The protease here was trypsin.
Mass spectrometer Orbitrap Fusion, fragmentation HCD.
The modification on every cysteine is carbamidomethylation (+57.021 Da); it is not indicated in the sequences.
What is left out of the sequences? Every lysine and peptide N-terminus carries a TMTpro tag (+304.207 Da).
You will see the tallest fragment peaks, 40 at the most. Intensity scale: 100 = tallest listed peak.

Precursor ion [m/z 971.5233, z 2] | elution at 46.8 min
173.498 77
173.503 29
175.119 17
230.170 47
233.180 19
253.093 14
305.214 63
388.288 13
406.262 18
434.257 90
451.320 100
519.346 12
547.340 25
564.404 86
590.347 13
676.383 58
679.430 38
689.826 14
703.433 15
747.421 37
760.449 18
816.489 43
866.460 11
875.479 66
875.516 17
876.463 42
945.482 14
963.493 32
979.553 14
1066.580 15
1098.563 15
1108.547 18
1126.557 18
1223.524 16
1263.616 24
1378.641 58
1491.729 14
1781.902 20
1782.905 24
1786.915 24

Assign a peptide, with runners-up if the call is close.
ELEAESYHDIK (high)

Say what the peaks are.
internal-HD at 253.093; whole tag at 305.214; a1 at 406.262; b1 at 434.257; y1 at 451.320; a2 at 519.346; b2 at 547.340; y2 at 564.404; b3 at 676.383; y3 at 679.430; b9^2 at 689.826; b4 at 747.421; y4 at 816.489; b5 at 876.463; b6-H2O at 945.482; b6 at 963.493; y5 at 979.553; y6 at 1066.580; a7 at 1098.563; b7-H2O at 1108.547; b7 at 1126.557; b8 at 1263.616; b9 at 1378.641; b10 at 1491.729

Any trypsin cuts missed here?
Count: 0.

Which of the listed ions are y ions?
y1, y2, y3, y4, y5 and y6.

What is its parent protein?
Spectrin beta chain (Sptbn1, A6JQC5), residues 487 to 497.

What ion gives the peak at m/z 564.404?
m/z 564.404 = y2; the last 2 residues (IK), charge 1+.